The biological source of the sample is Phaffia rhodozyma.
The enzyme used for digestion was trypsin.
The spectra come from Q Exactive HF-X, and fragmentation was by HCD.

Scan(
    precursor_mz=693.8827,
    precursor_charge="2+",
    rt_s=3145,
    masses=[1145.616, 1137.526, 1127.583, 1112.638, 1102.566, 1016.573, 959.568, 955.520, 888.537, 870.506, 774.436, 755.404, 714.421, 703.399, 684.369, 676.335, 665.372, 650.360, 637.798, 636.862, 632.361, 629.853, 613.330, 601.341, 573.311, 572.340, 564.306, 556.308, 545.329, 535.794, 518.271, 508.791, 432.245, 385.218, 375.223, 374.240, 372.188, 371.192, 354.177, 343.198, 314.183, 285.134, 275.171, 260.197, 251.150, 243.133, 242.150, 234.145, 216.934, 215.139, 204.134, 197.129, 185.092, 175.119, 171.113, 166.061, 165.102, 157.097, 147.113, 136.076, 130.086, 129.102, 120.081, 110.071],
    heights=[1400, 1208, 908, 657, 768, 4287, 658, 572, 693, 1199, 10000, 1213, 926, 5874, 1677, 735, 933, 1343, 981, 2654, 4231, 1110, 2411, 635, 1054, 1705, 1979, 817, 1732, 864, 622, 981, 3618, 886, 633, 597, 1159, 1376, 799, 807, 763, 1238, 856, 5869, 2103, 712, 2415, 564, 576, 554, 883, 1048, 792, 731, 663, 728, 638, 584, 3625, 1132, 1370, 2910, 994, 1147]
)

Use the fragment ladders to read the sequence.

Neutral mass 1385.751 Da (precursor m/z 693.8827, 2+).

The y series goes from the C-terminus, and its starting value is water plus a proton (19.018):
y1 147.113: +128.095 = K
y2 260.197: +113.084 = L/I
y3 375.223: +115.026 = D
y4 432.245: +57.022 = G
y5 545.329: +113.084 = L/I
y6 632.361: +87.032 = S
y7 703.399: +71.038 = A
y8 774.436: +71.037 = A
y 1016.573: +242.137 = a mass that would fit E + L/I, or K + N
y 1145.616: +129.043 = E
Step from the final y ion to the whole peptide (MH+): 241.14 = a mass that would fit L/I + Q

b-ion series, N-terminus onward, starting at 1.007 (a proton):
b 242.150: +241.143 = a mass that would fit L/I + Q
b 371.192: +129.042 = E
b 613.330: +242.138 = a mass that would fit E + L/I, or K + N
b 684.369: +71.039 = A
b 755.404: +71.035 = A
b 955.520: +200.116 = a mass that would fit L/I + S, or T + V

From these steps alone: {241.143}E{242.138}AASLGDLK. Any L could be I.

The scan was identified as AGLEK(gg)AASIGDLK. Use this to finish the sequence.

AGL weighs 241.143, for the gap of 241.143.
K(gg) weighs 242.138, for the gap of 242.138.
The peptide's calculated mass is 1385.751 Da.

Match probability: 99%
Marked peaks: {"y1-H2O": 129.10, "y1-NH3": 130.09, "y1": 147.11, "internal GL": 171.11, "internal LE-CO": 215.14, "b3": 242.15, "internal LE": 243.13, "y2": 260.20, "internal K(gg)A": 314.18, "y7-H2O++": 343.20, "internal EK(gg)-H2O": 354.18, "b4": 371.19, "internal EK(gg)": 372.19, "y3": 375.22, "internal K(gg)AA": 385.22, "y4": 432.25, "y9++": 508.79, "y5": 545.33, "internal LEK(gg)A": 556.31, "y10-H2O++": 564.31, "y10++": 573.31, "b5": 613.33, "y11++": 629.85, "y6": 632.36, "b6": 684.37, "y7": 703.40, "b7": 755.40, "y8": 774.44, "b9": 955.52, "y9": 1016.57, "y10": 1145.62}